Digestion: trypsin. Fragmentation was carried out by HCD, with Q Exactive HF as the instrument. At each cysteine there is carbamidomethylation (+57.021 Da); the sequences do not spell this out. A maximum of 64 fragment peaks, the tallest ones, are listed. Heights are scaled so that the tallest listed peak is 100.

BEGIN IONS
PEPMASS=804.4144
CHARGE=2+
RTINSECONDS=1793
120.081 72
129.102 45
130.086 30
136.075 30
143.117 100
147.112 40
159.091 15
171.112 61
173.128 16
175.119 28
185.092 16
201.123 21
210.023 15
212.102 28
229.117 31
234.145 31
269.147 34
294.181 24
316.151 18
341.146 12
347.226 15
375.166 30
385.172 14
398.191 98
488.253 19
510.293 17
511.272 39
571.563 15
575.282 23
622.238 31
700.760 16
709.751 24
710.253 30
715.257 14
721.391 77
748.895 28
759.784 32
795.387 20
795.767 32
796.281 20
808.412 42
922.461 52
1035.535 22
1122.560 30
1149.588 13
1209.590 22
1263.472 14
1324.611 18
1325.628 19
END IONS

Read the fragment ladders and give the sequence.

Converting the precursor at m/z 804.4144 (2+) to neutral mass gives 1606.814 Da.

For the y series, read from the C-terminus and start from water plus a proton (19.018):
y1 147.112: +128.094 = K
y2 234.145: +87.033 = S
y3 347.226: +113.081 = L/I
y4 510.293: +163.067 = Y
y6 721.391: +211.098 = tentatively N + P, order unknown
y7 808.412: +87.021 = S
y8 922.461: +114.049 = N
y9 1035.535: +113.074 = L/I
y10 1122.560: +87.025 = S
y11 1209.590: +87.030 = S
y12 1324.611: +115.021 = D
Final y -> MH+: 283.21 = unidentified residues

These steps get as far as [283.21]DSSLNS[211.098]YLSK, leaving the gaps open. Mass does not tell L from I, so L stands for either.

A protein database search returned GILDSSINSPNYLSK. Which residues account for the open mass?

283.21 Da is GIL, whose residues add up to 283.190.
211.098 Da is PN, whose residues add up to 211.096.
Its calculated mass is 1606.820 Da, and the precursor gives 1606.814.

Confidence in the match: 99%
Peak assignments: y1-H2O 129.102 | y1-NH3 130.086 | imm Y 136.075 | a2 143.117 | y1 147.112 | b2 171.112 | y2 234.145 | y3 347.226 | internal-PNY 375.166 | y4 510.293 | internal-PNYLS 575.282 | y6 721.391 | y7 808.412 | y8 922.461 | y9 1035.535 | y10 1122.560 | y11 1209.590 | y12 1324.611